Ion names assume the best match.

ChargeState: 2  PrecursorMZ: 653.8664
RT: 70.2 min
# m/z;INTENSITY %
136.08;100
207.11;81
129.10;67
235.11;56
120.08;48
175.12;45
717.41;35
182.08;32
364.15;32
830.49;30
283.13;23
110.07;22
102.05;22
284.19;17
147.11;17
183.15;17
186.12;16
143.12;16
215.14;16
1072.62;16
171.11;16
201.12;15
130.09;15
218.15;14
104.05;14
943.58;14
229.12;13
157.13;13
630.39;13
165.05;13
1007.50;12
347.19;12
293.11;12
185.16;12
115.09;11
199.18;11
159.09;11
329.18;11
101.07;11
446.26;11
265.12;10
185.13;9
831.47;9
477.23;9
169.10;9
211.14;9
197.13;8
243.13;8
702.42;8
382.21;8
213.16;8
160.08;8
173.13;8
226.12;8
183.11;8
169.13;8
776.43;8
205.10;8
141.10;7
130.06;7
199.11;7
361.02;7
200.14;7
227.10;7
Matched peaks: 102.05 -> imm. E; 129.10 -> y1-H2O; 130.09 -> y1-NH3; 136.08 -> imm. Y; 147.11 -> y1; 157.13 -> internal-AL-CO; 185.13 -> internal-AL; 185.16 -> internal-LV-CO; 200.14 -> y2-H2O; 201.12 -> y2-NH3; 207.11 -> a2; 213.16 -> internal-LV; 215.14 -> internal-EL-CO; 218.15 -> y2; 229.12 -> internal-VE; 235.11 -> b2; 243.13 -> internal-EL; 265.12 -> internal-YE-CO; 284.19 -> internal-ALV; 293.11 -> internal-YE; 329.18 -> y3-H2O; 347.19 -> y3; 364.15 -> b3; 446.26 -> y4; 477.23 -> b4; 630.39 -> y6; 717.41 -> y7; 830.49 -> y8; 943.58 -> y9; 1072.62 -> y10
Interpretation: AYELLSALVEAK (very high, 99%)
Mods: none; Elemental formula: C60H99N13O19; Share of listed intensity explained: 60%; Bond coverage: 9 of 11; Protein: Uncharacterized protein (MOOR_16160, A0A1J5JYR3); Location: 42-53; Species: Neomoorella thermoacetica; Residues the ladder does not order: A1-Y2, A7-L8

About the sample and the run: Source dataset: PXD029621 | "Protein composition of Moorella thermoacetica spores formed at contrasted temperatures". The sample was obtained from Moorella thermoacetica ATCC 39073. The sample: strain: ATCC 39073; material: spores; treatment: sporulation at 55 °C; medium: meat liver agar; extract: total spore protein extract. Peptides were produced with trypsin as the protease. Spectra were acquired by HCD fragmentation; the instrument was Exactive Plus.